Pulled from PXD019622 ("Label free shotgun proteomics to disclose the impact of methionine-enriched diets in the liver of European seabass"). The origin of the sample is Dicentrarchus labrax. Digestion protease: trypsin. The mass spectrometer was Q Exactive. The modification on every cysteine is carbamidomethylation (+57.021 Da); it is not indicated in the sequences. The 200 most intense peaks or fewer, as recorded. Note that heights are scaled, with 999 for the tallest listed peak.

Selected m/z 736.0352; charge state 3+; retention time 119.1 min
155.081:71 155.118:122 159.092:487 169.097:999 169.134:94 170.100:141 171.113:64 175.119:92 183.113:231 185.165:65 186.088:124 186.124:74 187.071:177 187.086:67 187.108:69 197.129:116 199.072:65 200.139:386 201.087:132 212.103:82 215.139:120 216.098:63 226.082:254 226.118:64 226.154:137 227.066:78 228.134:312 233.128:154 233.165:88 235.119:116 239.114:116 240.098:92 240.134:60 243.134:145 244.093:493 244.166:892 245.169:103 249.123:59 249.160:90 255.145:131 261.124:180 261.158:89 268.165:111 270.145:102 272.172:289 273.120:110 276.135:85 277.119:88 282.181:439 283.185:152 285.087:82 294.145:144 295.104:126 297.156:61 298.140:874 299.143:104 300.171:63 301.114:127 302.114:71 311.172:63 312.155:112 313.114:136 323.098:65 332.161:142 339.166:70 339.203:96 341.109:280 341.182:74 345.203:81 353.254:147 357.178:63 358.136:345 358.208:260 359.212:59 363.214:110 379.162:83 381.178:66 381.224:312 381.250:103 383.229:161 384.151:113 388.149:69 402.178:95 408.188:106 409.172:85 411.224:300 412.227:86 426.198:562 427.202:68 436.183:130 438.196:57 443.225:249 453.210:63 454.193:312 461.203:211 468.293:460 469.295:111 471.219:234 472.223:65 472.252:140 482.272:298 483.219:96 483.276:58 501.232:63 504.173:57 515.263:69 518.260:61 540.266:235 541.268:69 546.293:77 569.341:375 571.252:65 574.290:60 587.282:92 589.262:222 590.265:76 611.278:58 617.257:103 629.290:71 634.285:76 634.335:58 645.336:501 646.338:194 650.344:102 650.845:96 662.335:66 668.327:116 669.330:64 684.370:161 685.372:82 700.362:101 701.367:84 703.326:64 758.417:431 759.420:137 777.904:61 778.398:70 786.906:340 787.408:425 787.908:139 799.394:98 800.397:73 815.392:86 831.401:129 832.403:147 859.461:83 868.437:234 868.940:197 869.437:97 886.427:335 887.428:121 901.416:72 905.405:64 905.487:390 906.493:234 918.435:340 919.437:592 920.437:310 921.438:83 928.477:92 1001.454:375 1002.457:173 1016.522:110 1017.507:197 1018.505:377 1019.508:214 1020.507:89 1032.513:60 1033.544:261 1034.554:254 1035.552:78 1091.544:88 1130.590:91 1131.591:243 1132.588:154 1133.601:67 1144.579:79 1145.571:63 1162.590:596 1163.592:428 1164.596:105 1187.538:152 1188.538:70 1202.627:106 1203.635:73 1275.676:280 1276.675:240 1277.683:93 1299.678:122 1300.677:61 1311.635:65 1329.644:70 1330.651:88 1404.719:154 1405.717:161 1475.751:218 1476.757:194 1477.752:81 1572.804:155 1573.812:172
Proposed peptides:
#1 GGENIYPAEIEQFLYTHPK [near certain]
Modified residues: none
Chemical formula: C102H148N24O31
Monoisotopic mass: 2205.0742 Da
Share of listed intensity explained: 44%
Backbone bonds with an ion: 15 of 18
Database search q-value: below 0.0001
Protein: Medium-chain acyl-CoA ligase ACSF2, mitochondrial (LOC127356503, A0A8P4KM20)
Position in protein: 523-541
Organism: Dicentrarchus labrax
Measured neutral mass: 2205.084 Da
Order taken from the database: G1-E3, P18-K19
Labelled peaks: 244.166 y2 | 298.140 internal PAE | 1162.590 y9 | 645.336 y5 | 244.093 b3 | 758.417 y6 | 1163.592 y9 iso1 | 787.408 y13++ iso1 | 905.487 y7 | 358.136 b4 | 786.906 y13++ | 381.224 y3 | 454.193 b5-NH3 | 411.224 internal PAEI | 482.272 y4 | 341.109 b4-NH3 | 1275.676 y10 | 1033.544 y8 | 226.082 b3-H2O | 1034.554 y8 iso1 | 443.225 a5 | 1276.675 y10 iso1 | 540.266 internal PAEIE | 471.219 b5 | 868.437 y14++ | 906.493 y7 iso1 | 1475.751 y12 | 461.203 internal YPAE | 868.940 y14++ iso1 | 646.338 y5 iso1 | 1476.757 y12 iso1 | 1573.812 y13 iso1 | 1405.717 y11 iso1 | 1572.804 y13 | 233.128 y4-NH3++ | 1404.719 y11 | 332.161 internal YPA | 787.908 y13++ iso2 | 759.420 y6 iso1 | 226.154 y2-H2O | 301.114 internal GEN | 668.327 internal PAEIEQ | 1016.522 y8-NH3 | 363.214 y3-H2O | 1164.596 y9 iso2 | 299.143 internal PAE iso1 | 245.169 y2 iso1 | 617.257 b6-NH3 | 869.437 y14++ iso2 | 402.178 internal YTH | 1277.683 y10 iso2 | 412.227 internal PAEI iso1 | 1477.752 y12 iso2 | 1144.579 y9-H2O | 1035.552 y8 iso2 | 634.285 b6 | 339.166 internal ENI-H2O | 778.398 y13-NH3++ | 515.263 internal LYTH | 541.268 internal PAEIE iso1 | 472.223 b5 iso1 | 669.330 internal PAEIEQ iso1 | 453.210 b5-H2O | 357.178 internal ENI | 216.098 a3 | 518.260 internal IEQF | 777.904 y13-H2O++ | 483.276 y4 iso1